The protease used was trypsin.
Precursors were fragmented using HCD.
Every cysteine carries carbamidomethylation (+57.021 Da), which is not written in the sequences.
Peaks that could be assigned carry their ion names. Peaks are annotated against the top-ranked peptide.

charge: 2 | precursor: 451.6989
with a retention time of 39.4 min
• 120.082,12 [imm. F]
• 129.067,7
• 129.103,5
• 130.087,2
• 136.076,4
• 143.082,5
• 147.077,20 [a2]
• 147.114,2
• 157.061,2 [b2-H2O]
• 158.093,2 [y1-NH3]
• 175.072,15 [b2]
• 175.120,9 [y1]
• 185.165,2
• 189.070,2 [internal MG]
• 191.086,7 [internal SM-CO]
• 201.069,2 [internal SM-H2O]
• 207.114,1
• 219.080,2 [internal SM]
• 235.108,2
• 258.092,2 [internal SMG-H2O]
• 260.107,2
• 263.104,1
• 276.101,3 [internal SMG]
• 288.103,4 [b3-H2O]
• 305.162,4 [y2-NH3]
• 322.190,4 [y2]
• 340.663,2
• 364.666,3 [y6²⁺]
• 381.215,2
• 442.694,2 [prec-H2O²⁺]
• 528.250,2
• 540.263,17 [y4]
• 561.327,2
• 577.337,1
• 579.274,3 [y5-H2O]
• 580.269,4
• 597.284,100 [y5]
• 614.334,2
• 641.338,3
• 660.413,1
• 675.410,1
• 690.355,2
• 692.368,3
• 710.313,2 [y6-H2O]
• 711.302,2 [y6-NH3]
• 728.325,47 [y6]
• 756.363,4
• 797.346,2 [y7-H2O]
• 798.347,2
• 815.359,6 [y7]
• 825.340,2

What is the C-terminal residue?
The residue is arginine (R).

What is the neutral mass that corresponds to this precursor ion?
The neutral mass is 901.383 Da, from (m/z − 1.00728) × 2.

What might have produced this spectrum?
1. SSMGSMFR	very strong, 99%

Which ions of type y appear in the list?
y1, y2, y4, y5, y6 and y7.

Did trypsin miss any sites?
None present.